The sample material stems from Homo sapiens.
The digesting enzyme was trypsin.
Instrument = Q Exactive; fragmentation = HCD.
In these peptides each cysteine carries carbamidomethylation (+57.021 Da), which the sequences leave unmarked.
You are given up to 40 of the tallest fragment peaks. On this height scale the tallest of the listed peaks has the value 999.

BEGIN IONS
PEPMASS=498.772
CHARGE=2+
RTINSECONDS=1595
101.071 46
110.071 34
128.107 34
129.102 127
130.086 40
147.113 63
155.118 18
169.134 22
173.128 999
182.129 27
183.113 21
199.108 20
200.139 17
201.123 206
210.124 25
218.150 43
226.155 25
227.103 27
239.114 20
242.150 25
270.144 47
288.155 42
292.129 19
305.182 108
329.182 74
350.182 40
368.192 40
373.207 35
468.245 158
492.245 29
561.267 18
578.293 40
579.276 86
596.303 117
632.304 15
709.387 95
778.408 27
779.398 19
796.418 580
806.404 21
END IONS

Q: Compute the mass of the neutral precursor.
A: The value is 995.529 Da, the product of (m/z − 1.00728) and 2.

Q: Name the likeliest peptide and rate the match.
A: SLSLQYSAK [almost certain]

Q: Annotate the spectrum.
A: a2 (173.13) | y7 (796.42) | b2 (201.12) | y4 (468.25) | y1-H2O (129.10) | y5 (596.30) | y3 (305.18) | y6 (709.39) | y5-NH3 (579.28) | internal SLQ (329.18) | y1 (147.11) | b3-H2O (270.14) | imm(Q) (101.07) | y2 (218.15) | b3 (288.16) | y5-H2O (578.29) | y1-NH3 (130.09) | internal SLQY (492.25) | y7-H2O (778.41) | internal LQ (242.15) | b2-H2O (183.11) | b7 (779.40) | internal QY (292.13) | y2-H2O (200.14)

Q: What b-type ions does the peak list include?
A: b2, b3 and b7.

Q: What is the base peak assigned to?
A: The signal at m/z 173.128 corresponds to a2, namely the first 2 residues (SL), charge 1+, minus CO.

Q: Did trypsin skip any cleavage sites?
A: None present.